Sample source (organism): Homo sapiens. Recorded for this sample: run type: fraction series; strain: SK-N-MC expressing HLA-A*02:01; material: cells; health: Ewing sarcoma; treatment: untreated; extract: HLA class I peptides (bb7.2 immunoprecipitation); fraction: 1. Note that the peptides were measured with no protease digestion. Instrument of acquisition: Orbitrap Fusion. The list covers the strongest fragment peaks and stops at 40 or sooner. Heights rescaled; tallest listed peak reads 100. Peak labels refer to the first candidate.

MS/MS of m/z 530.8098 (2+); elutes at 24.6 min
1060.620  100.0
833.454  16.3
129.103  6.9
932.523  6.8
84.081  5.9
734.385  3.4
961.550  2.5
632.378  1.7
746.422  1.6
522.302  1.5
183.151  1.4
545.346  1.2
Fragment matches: y5 = 545.346, y6 = 632.378, y7 = 746.422, y8 = 833.454, y9 = 932.523, precursor-17(2+) = 522.302, precursor = 1060.620, K-17 immonium = 84.081
Suggested sequence: KVSNSGITRV
Estimated confidence: almost certain
Mods: none; Calculated mass: 1059.6037 Da; Precursor mass error: +1.3 ppm; Explained intensity: 90%; Cleavages seen: 5 of 9; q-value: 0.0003; Protein match: T-complex protein 1 subunit delta (CCT4, P50991); Position in protein: 232-241; Organism: Homo sapiens; Measured neutral mass: 1059.605 Da